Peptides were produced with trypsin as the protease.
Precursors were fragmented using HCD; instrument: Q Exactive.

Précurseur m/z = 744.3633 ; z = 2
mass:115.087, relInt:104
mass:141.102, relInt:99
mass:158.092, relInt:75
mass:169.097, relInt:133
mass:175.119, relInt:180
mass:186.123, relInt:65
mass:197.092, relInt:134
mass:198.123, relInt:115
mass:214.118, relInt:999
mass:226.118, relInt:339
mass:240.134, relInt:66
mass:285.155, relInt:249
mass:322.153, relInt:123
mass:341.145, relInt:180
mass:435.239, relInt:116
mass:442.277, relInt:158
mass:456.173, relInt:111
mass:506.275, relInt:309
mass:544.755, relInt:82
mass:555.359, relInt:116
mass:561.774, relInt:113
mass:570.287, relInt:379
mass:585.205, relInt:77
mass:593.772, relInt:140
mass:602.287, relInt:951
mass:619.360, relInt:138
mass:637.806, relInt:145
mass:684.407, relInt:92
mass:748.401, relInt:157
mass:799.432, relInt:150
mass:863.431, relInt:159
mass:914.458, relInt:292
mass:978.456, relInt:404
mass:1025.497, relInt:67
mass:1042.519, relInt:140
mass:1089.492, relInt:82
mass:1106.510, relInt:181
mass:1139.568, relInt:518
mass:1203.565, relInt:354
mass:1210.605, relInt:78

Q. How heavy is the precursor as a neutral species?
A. The value is 1486.712 Da, the product of (m/z − 1.00728) and 2.

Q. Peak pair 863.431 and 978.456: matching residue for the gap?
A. Observed difference: 115.025. Matching residue: aspartate (D). Residue mass: 115.027.

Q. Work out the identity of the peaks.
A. 175.119: y1 | 322.153: y2 | 435.239: y3 | 506.275: y4 | 619.360: y5 | 748.401: y6 | 863.431: y7 | 978.456: y8 | 1106.510: y9 | 1203.565: y10 | 602.287: y10^2 | 637.806: y11^2 | 214.118: b2 | 285.155: b3 | 158.092: y1-NH3 | 442.277: y4-CH4SO | 555.359: y5-CH4SO | 684.407: y6-CH4SO | 799.432: y7-CH4SO | 914.458: y8-CH4SO | 1042.519: y9-CH4SO | 1089.492: y9-NH3 | 544.755: y9-H2O^2 | 1139.568: y10-CH4SO | 570.287: y10-CH4SO^2 | 593.772: y10-NH3^2 | 1210.605: y11-CH4SO | 197.092: b2-NH3 | 186.123: a2 | 141.102: internal AP-CO | 169.097: internal AP | 198.123: internal PQ-CO | 226.118: internal PQ | 341.145: internal PQD | 456.173: internal PQDD

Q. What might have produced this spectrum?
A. {"VNAPQDDEIALM[Oxidation]R": "confident"}

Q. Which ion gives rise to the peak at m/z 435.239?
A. The ion at m/z 435.239 is y3, corresponding to the last 3 residues (LMR), charge 1+.

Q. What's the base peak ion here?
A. The peak at m/z 214.118 is assigned to b2, which represents the first 2 residues (VN), charge 1+.

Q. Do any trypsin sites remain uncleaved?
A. None present.